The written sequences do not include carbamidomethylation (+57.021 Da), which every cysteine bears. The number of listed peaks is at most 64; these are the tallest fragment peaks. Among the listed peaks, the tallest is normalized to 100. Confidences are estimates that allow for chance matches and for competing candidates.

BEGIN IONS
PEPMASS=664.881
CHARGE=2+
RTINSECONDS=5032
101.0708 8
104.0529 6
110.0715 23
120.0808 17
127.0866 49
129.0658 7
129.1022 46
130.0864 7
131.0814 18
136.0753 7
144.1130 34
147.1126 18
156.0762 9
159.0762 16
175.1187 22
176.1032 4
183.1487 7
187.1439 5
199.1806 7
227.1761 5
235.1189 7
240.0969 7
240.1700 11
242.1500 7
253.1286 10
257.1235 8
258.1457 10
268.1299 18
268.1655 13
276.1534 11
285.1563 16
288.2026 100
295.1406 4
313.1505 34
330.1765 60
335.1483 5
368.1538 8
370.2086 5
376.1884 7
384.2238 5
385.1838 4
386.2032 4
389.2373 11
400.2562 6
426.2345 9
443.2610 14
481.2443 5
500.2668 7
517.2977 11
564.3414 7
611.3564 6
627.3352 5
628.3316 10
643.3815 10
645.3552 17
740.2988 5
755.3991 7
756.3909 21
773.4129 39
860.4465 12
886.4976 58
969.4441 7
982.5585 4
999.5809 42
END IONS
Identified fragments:
147.1126 → y_1
276.1534 → y_2
389.2373 → y_3
517.2977 → y_4
645.3552 → y_5
773.4129 → y_6
886.4976 → y_7
999.5809 → y_8
564.3414 → y_9²⁺
330.1765 → b_3
443.2610 → b_4
129.1022 → y_1-H2O
130.0864 → y_1-NH3
258.1457 → y_2-H2O
500.2668 → y_4-NH3
628.3316 → y_5-NH3
755.3991 → y_6-H2O
756.3909 → y_6-NH3
982.5585 → y_8-NH3
313.1505 → b_3-NH3
426.2345 → b_4-NH3
199.1806 → internal-LI-CO
227.1761 → internal-LI
242.1500 → internal-IQ
257.1235 → internal-QQ
370.2086 → internal-IQQ
385.1838 → internal-QQQ
101.0708 → immonium Q
Sequence: (carb)-SAKLIQQQLEK, 99%
Modifications: carbamylation on the N-terminus
Theoretical neutral mass: 1327.7460 Da
Share of listed intensity explained: 50%
Protein: Signal recognition particle receptor subunit beta (SRPRB, Q9Y5M8)
Organism: Homo sapiens
Measured neutral mass: 1327.747 Da
Order not shown by the fragments: S1-A2

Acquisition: The sample was taken from Homo sapiens. The sample: strain: LoVo. Protease used: trypsin. Fragmentation by HCD.